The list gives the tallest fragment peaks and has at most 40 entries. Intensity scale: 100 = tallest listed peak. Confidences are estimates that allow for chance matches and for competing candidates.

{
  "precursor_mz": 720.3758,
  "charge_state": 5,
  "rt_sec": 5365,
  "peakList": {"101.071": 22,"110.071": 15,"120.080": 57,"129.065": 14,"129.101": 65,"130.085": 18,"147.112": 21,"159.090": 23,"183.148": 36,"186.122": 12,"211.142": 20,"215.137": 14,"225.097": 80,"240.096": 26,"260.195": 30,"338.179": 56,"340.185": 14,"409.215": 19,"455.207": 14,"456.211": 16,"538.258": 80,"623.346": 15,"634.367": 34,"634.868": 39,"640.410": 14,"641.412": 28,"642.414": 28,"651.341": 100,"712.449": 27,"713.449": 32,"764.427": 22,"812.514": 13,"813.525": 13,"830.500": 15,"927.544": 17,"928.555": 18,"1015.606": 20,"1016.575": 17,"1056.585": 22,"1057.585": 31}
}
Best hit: SHIAEILQQEGFITGWKTEDAEVGKNLTLELK
Probability: 0.90
Lower-ranked matches: n/a
Monoisotopic mass: 3596.8726 Da | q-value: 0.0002 | Protein's organism: Streptomyces coelicolor | Precursor neutral mass: 3596.843 Da
Ion assignments: 147.112 = y1; 260.195 = y2; 1015.606 = y9; 225.097 = b2; 338.179 = b3; 409.215 = b4; 538.258 = b5; 651.341 = b6; 764.427 = b7; 129.101 = y1-H2O; 130.085 = y1-NH3; 623.346 = a6; 186.122 = int(GK); 215.137 = int(IT); 101.071 = Q immonium; 110.071 = H immonium; 120.080 = F immonium; 159.090 = W immonium

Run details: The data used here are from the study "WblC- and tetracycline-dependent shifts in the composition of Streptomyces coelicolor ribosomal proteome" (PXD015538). Sample: Streptomyces coelicolor A3(2). Recorded for this sample: strain: A3(2); material: 70S ribosome fraction; genotype: wild type; treatment: untreated. Protease: trypsin. Fragment spectra were generated by HCD and measured on Q Exactive.